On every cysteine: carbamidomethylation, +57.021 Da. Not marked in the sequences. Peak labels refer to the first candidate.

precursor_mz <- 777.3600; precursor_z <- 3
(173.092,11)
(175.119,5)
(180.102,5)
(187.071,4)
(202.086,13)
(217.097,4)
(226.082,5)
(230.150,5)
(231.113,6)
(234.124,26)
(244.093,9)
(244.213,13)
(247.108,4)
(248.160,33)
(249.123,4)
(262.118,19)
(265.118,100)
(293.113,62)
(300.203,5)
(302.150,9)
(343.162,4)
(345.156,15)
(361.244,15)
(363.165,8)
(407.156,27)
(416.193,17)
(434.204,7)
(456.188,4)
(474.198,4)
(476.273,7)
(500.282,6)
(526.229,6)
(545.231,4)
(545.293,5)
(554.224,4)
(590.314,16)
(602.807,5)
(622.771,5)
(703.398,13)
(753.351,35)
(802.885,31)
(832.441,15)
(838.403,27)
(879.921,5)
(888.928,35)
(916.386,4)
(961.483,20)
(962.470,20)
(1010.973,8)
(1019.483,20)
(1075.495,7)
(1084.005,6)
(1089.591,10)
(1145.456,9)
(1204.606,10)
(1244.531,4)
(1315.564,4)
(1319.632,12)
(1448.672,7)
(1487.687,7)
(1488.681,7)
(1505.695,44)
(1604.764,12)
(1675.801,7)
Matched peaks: {"248.160": "y2 +TK", "361.244": "y3 +L", "476.273": "y4 +D", "590.314": "y5 +N", "703.398": "y6 +I", "832.441": "y7 +E", "961.483": "y8 +E", "545.293": "y9^2 +K", "1204.606": "y10 +D", "602.807": "y10^2", "1319.632": "y11 +D", "1448.672": "y12 +E", "1505.695": "y13 +G", "753.351": "y13^2", "1604.764": "y14 +V", "802.885": "y14^2", "1675.801": "y15 +A", "838.403": "y15^2", "888.928": "y16^2 +T", "962.470": "y17^2 +F", "1019.483": "y18^2 +N", "1084.005": "y19^2 +E", "293.113": "b2 +YE", "407.156": "b3 +N", "554.224": "b4 +F", "230.150": "y2-H2O", "1487.687": "y13-H2O", "1488.681": "y13-NH3", "879.921": "y16-H2O^2", "1010.973": "y18-NH3^2", "1075.495": "y19-NH3^2", "265.118": "a2", "526.229": "a4", "173.092": "internal TA", "187.071": "internal GE", "226.082": "internal EN-H2O", "231.113": "internal FT-H2O", "234.124": "internal NF-CO", "244.093": "internal EN", "249.123": "internal FT", "262.118": "internal NF", "343.162": "internal IND", "345.156": "internal NFT-H2O", "363.165": "internal NFT", "434.204": "internal NFTA"}
Proposed peptide: YENFTAVGEDDKEEINDLTK
Probability: 99%
Alternatives: none
Modifications: none
Precursor error: -0.7 ppm
Share of listed intensity explained: 85%
Cleavages seen: 18 of 19
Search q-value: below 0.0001
Precursor neutral mass: 2329.058 Da
Residues the ladder does not order: T19-K20

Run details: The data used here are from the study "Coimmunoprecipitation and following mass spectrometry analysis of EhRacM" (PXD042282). Derived from Entamoeba histolytica HM-1:IMSS. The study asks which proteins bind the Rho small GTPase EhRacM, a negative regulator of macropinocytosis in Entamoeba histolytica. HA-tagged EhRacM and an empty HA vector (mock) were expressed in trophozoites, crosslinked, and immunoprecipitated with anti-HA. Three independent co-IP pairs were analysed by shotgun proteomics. Recorded for this sample: strain: HM-1:IMSS; material: trophozoites; genotype: empty vector (pEhEx-HA mock); treatment: DSP crosslinking; medium: BIS medium; extract: anti-HA co-immunoprecipitation eluate. Peptides were generated by digestion with trypsin. Instrument | Orbitrap Fusion Lumos.